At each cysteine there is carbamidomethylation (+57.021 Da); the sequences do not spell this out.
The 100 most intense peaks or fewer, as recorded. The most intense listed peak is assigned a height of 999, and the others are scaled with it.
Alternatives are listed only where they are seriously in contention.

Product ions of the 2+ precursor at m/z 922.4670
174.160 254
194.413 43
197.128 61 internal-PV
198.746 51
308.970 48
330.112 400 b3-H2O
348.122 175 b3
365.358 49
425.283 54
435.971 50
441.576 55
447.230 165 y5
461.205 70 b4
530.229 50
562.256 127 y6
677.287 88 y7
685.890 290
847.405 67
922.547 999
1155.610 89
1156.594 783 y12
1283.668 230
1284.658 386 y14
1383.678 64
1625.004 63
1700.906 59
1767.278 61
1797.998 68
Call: EAM(+15.99)LVGAPVIGLN(+0.98)DSGGAR, 90%
PTMs: oxidation on M3 and deamidation on N13
Chemical formula: C77H130N22O28S
Monoisotopic mass: 1842.9146 Da
Mass error: +2.6 ppm
Backbone bonds with an ion: 7 of 18
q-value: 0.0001
From protein: Propionyl-CoA carboxylase beta chain, mitochondrial (pccb-1, Q20676)
Stretches of unproven order: E1-M3, G6-A7, P8-L12, S15-R19

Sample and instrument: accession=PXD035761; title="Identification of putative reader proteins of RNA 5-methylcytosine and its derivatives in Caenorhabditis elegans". The sample originates from Caenorhabditis elegans. Sample details: material: whole worm lysate, RNA bait pulldown; time: gravid adult; medium: NGM plates with E. coli HB101. enzyme=trypsin. The spectra were recorded on Q Exactive. Charge deconvolution was applied to those fragments whose charge was readable.